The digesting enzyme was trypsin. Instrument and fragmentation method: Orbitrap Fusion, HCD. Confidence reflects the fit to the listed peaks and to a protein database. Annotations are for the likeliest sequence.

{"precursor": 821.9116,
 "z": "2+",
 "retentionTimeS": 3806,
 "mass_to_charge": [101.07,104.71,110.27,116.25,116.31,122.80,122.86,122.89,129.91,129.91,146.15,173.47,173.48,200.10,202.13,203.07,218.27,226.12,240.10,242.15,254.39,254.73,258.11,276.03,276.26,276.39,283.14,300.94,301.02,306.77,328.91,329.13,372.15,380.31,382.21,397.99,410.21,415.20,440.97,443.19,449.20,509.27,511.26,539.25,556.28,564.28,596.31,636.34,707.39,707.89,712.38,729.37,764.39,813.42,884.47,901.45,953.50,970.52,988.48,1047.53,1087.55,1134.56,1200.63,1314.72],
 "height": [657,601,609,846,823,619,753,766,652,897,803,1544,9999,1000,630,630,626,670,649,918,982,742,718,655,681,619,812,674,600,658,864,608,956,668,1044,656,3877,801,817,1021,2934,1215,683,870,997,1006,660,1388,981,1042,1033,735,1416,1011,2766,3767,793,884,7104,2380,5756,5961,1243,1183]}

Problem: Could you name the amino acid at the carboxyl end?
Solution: R, that is, arginine.

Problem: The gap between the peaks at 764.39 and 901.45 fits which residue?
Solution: Between the peaks lies a gap of 137.06, matching histidine (H), for which the residue mass is 137.06.

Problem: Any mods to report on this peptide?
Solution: The answer is no.

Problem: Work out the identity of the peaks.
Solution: b3-NH3 (240.10), internal ADA (258.11), b4 (372.15), a5 (415.20), b5 (443.19), b6-NH3 (539.25), b6 (556.28), y6 (564.28), y13++ (636.34), y15++ (729.37), y8 (764.39), y9 (901.45), y10 (988.48), y11 (1087.55), y12 (1200.63)

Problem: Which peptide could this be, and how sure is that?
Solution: ANADAIVSHSLSGSSAR, 0.99

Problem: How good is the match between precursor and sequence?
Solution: Theoretical m/z 821.9108; mass error +1.0 ppm.

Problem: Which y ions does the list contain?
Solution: y6, y8, y9, y10, y11, y12, y13 and y15.

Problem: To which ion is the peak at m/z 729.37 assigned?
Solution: m/z 729.37 is assigned as y15++, that is, the last 15 residues (ADAIVSHSLSGSSAR), charge 2+.

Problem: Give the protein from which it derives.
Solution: Pyruvate kinase (pyk, Q728T8), residues 367 to 383.